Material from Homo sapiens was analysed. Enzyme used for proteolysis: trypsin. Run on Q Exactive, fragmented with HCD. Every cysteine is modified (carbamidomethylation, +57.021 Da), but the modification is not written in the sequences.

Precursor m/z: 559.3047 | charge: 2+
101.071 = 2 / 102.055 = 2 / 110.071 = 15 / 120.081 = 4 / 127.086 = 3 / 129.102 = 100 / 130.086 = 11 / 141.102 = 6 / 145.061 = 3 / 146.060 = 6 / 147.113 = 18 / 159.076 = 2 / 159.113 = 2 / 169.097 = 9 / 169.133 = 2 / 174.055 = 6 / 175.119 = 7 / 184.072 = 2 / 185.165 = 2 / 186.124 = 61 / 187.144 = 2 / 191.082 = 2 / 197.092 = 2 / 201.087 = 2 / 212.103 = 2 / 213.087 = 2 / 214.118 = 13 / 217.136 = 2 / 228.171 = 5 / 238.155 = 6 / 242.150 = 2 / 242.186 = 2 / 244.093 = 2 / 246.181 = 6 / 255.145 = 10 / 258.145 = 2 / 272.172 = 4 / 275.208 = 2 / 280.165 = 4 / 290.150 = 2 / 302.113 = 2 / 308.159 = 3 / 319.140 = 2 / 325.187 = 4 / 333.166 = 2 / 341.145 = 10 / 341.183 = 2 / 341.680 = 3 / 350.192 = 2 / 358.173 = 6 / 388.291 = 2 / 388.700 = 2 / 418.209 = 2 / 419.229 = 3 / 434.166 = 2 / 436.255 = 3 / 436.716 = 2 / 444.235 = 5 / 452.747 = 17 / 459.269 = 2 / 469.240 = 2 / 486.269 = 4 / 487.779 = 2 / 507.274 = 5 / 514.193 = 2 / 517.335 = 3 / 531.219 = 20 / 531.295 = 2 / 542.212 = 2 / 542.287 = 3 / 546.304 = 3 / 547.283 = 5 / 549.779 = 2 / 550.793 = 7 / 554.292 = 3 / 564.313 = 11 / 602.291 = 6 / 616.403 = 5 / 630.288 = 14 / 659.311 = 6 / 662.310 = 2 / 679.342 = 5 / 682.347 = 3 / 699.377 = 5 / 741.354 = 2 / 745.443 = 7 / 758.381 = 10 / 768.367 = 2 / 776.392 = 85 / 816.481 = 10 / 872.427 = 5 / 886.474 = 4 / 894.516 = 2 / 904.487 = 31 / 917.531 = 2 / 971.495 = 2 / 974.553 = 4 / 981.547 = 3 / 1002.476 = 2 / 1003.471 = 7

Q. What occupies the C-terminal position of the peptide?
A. Lysine (K)

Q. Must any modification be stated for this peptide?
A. Affirmative: oxidation to kynurenine on W7.

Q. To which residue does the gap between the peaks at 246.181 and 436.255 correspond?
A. The gap amounts to 190.074; the matching residue is tryptophan (W) with oxidation to kynurenine at residue mass 190.074.

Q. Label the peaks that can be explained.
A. 101.071 is imm(Q), 129.102 is y1-H2O, 130.086 is y1-NH3, 147.113 is y1, 186.124 is a2, 197.092 is b2-NH3, 213.087 is int. PD, 214.118 is b2, 228.171 is y2-H2O, 244.093 is int. DQ, 246.181 is y2, 290.150 is int. W(kyn)V, 319.140 is int. QW(kyn), 325.187 is b3-NH3, 333.166 is b6-NH3 2+, 341.145 is int. PDQ, 341.183 is int. KPD, 341.680 is b6 2+, 388.700 is y6 2+, 418.209 is int. QW(kyn)V, 419.229 is y3-NH3, 434.166 is int. DQW(kyn), 436.255 is y3, 436.716 is b7 2+, 444.235 is y7-NH3 2+, 452.747 is y7 2+, 469.240 is int. KPDQ, 531.219 is int. PDQW(kyn), 546.304 is y4-H2O, 547.283 is y4-NH3, 550.793 is precursor-NH3 2+, 554.292 is b5, 564.313 is y4, 630.288 is int. PDQW(kyn)V, 662.310 is y5-NH3, 679.342 is y5, 682.347 is b6, 758.381 is y6-H2O, 776.392 is y6, 872.427 is b7, 886.474 is y7-H2O, 904.487 is y7, 971.495 is b8

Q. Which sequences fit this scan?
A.
1. NVKPDQW(kyn)VK | good, 90%

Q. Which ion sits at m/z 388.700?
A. That's y6 2+ at m/z 388.700, in other words the last 6 residues (PDQWVK), charge 2+.

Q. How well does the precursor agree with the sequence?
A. The m/z should be 559.3037 in theory, so the error is +1.9 ppm.

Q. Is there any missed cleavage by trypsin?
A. No, none.